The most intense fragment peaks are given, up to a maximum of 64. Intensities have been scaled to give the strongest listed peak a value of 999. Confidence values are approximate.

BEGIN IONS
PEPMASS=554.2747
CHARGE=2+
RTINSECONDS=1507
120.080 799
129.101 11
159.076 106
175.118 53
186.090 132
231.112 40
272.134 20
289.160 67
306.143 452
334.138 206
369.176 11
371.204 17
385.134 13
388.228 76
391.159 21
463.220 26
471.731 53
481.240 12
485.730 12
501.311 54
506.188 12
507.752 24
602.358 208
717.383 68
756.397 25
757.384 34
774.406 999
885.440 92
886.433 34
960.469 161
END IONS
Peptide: FE(+57.02)GDTLVNR, probability 0.85; (+57.02)-FEGDTLVNR, probability 0.05
Precursor error: -0.7 ppm
Cleavages seen: 8 of 8
Protein match: Green fluorescent protein (GFP, P42212)
Location: 114-122
Order taken from the database: none
Peaks accounted for for the first candidate:
y(1) 175.118
y(2) 289.160
y(3) 388.228
y(4) 501.311
y(5) 602.358
y(6) 717.383
y(7) 774.406
y(8) 960.469
b(2) 334.138
b(3) 391.159
b(4) 506.188
y(2)-NH3 272.134
y(3)-NH3 371.204
y(7)-H2O 756.397
y(7)-NH3 757.384
y(8)-H2O^2 471.731
a(2) 306.143
immonium F 120.080

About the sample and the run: Biological source: Caenorhabditis elegans. Digested with trypsin. Acquisition details: instrument Orbitrap Exploris 480, fragmentation HCD.